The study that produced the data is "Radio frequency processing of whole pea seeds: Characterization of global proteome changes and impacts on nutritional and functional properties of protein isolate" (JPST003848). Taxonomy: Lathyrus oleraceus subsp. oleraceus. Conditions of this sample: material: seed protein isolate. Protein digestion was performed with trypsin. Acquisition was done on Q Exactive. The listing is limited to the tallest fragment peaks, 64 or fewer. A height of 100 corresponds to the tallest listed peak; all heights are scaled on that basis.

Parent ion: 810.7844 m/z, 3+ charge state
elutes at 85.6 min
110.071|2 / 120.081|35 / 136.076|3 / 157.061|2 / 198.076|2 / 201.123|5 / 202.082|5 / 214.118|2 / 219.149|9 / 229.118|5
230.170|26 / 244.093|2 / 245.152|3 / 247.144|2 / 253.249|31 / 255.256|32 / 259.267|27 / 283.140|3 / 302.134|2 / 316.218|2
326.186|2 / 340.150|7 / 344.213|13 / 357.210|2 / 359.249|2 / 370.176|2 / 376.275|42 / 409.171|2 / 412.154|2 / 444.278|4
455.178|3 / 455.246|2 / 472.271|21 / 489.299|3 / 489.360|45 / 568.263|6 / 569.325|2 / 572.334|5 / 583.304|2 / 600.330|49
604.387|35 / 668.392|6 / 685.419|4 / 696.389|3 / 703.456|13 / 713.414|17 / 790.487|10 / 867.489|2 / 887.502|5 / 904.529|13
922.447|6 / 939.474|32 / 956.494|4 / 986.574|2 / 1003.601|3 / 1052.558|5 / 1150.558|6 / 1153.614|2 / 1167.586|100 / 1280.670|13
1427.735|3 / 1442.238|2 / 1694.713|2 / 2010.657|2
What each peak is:
- y1, 376.275
- y2, 489.360
- y3, 604.387
- y4, 703.456
- y5, 790.487
- y6, 904.529
- y7, 1003.601
- b1, 344.213
- b2, 472.271
- b3, 600.330
- b4, 713.414
- b6, 939.474
- b7, 1052.558
- b8, 1167.586
- b9, 1280.670
- b10, 1427.735
- y1-NH3, 359.249
- y6-NH3, 887.502
- y7-NH3, 986.574
- b2-NH3, 455.246
- b3-NH3, 583.304
- b4-NH3, 696.389
- b6-NH3, 922.447
- b8-NH3, 1150.558
- a1, 316.218
- a2, 444.278
- a3, 572.334
- a4, 685.419
- int. DL-CO, 201.123
- int. NS, 202.082
- int. VN, 214.118
- int. FV-CO, 219.149
- int. DL, 229.118
- int. FV, 247.144
- int. SVD, 302.134
- int. LQ[Ammonia-loss]D, 340.150
- int. Q[Ammonia-loss]DLD, 455.178
- F immonium, 120.081
- intact tag, 230.170
Best hit: [TMT6plex]-NQQLQ[Ammonia-loss]DLDLFVNSVDLK[TMT6plex]
Conf.: 0.35
Could also be: [TMT6plex]-NQQLQ[Ammonia-loss]DLDIFVNSVDIK[TMT6plex] 0.35
The sequence fits with Ile and with Leu.